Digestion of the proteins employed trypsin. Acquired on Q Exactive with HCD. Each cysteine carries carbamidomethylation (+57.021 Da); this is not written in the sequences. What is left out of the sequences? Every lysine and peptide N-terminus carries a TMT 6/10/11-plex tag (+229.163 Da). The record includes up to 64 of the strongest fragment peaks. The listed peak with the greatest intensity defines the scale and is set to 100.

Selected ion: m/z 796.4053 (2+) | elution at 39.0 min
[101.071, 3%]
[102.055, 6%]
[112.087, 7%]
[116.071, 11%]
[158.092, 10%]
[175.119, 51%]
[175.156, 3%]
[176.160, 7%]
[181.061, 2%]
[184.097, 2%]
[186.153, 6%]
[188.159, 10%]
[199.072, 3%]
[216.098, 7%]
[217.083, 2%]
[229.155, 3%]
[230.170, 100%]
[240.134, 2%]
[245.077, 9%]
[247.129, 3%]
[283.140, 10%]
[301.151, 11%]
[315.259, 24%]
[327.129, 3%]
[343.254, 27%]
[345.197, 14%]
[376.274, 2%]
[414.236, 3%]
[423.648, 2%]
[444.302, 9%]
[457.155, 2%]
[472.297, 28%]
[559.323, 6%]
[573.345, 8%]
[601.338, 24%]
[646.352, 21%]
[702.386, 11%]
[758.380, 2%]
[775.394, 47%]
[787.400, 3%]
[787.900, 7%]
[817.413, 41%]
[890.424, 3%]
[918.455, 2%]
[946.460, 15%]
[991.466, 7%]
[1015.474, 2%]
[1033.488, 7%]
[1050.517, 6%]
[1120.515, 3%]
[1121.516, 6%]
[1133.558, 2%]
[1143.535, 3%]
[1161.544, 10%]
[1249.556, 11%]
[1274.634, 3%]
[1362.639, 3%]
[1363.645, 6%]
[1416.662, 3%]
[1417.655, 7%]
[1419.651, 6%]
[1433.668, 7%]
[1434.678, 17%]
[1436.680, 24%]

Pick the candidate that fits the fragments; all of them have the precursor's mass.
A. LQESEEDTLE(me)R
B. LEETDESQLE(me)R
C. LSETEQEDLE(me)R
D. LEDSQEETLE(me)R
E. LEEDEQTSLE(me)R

B, i.e. LEETDESQLE(me)R.

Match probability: 90%
Interpreted peaks: {"230.170": "whole tag", "175.119": "y1+", "775.394": "y6+", "817.413": "b5+", "472.297": "b2+", "343.254": "b1+", "315.259": "a1+", "601.338": "b3+", "646.352": "y5+", "946.460": "b6+", "1249.556": "y10+", "702.386": "b4+", "301.151": "y2-NH3+", "1161.544": "b8+", "158.092": "y1-NH3+", "444.302": "a2+", "245.077": "int DE", "573.345": "a3+", "787.900": "precursor-NH3++", "1033.488": "b7+", "991.466": "y8+", "216.098": "int SQ", "112.087": "R-NH3 immonium", "102.055": "E immonium", "559.323": "y4+", "1120.515": "y9+", "414.236": "y3-NH3+", "1143.535": "b8-H2O+", "1274.634": "b9+", "787.400": "precursor-H2O++", "101.071": "Q immonium", "890.424": "y7+", "199.072": "int TD-H2O", "1015.474": "b7-H2O+", "217.083": "int TD", "1133.558": "a8+"}